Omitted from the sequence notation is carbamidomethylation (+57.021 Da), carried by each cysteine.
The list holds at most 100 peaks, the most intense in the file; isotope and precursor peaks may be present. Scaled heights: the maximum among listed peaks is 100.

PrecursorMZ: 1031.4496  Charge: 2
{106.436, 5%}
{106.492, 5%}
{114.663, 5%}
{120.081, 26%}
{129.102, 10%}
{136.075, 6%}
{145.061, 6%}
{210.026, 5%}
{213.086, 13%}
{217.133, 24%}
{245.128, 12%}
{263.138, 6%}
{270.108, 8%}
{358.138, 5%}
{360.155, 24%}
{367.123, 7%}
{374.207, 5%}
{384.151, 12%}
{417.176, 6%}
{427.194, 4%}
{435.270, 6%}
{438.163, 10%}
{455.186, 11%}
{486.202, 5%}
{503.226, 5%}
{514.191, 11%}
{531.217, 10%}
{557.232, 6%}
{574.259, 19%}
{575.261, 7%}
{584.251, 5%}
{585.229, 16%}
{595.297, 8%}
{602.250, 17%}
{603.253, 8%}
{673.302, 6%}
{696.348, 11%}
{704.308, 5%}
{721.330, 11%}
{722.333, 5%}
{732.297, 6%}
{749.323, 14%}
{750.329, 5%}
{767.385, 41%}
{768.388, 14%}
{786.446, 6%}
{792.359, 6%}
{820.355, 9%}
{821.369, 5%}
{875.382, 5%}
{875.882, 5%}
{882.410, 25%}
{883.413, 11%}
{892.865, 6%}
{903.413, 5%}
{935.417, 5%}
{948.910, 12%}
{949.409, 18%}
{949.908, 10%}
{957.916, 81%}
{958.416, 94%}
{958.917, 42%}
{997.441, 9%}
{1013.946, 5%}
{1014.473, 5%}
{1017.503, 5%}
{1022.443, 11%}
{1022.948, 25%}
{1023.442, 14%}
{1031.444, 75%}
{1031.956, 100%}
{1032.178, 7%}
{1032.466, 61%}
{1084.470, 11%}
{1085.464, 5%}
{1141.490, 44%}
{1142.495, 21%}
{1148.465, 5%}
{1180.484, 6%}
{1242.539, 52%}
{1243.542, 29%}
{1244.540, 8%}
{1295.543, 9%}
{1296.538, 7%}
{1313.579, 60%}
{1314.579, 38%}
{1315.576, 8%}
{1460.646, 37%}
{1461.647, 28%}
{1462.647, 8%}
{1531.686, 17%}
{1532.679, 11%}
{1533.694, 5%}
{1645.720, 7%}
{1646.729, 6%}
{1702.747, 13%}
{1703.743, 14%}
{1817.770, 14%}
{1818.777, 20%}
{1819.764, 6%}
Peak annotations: 958.416 y18++ 13C; 957.916 y18++; 1031.444 p++; 1313.579 y12+; 1242.539 y11+; 1141.490 y10+; 958.917 y18++ 13C2; 767.385 y6+; 1314.579 y12+ 13C; 1460.646 y13+; 1243.542 y11+ 13C; 1461.647 y13+ 13C; 120.081 immonium F; 1022.948 p-NH3++; 882.410 y7+; 360.155 b3+; 217.133 a2+; 1142.495 y10+ 13C; 1818.777 y17+ 13C; 574.259 a6+; 949.409 y18-NH3++; 1531.686 y14+; 602.250 b6+; 585.229 b6-NH3+; 768.388 y6+ 13C; 1023.442 p-NH3++ 13C; 1817.770 y17+; 1703.743 y16+ 13C; 749.323 b7+; 213.086 internal PN[+0.9840]; 1702.747 y16+; 245.128 b2+; 948.910 b18++; 384.151 internal PN[+0.9840]GN; 1022.443 p-H2O++; 1532.679 y14+ 13C; 721.330 a7+; 883.413 y7+ 13C; 455.186 internal PN[+0.9840]GNA; 696.348 y5+; 514.191 b5-NH3+; 1084.470 y9+; 949.908 y18-NH3++ 13C; 531.217 b5+; 997.441 y8+; 820.355 b8+; 595.297 y4+; 603.253 b6+ 13C; 1462.647 y13+ 13C2; 1244.540 y11+ 13C2; 1315.576 y12+ 13C2; 270.108 internal PN[+0.9840]G; 1645.720 y15+; 575.261 a6+ 13C; 417.176 b4+; 1646.729 y15+ 13C; 435.270 y3+; 732.297 b7-NH3+; 145.061 internal GS; 1180.484 b12+; 1085.464 y9+ 13C; 503.226 a5+; 584.251 b6-H2O+; 750.329 b7+ 13C; 1533.694 y14+ 13C2; 722.333 a7+ 13C
Possible sequences:
1. FPN[+0.9840]GNAFATGSDDATCRLF, 99%
Modifications: deamidation on N3
Intensity explained: 78%
Bond coverage: 17 of 18
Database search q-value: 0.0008
Protein: Guanine nucleotide-binding protein G(I)/G(S)/G(T) subunit beta-1 (GNB1, P62873)
Species: Homo sapiens
Measured neutral mass: 2060.885 Da
Order taken from the database: R17-L18

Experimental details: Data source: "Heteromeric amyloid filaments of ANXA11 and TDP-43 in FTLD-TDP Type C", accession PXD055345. The biological material was derived from Homo sapiens. Conditions of this sample: material: prefrontal cortex, sarkosyl-insoluble filament extract; clinical group: FTLD-TDP type C; extract: sarkosyl-insoluble, chymotrypsin digest; fraction: 4. The proteins were cleaved with chymotrypsin. Run on Q Exactive Plus, fragmented with HCD.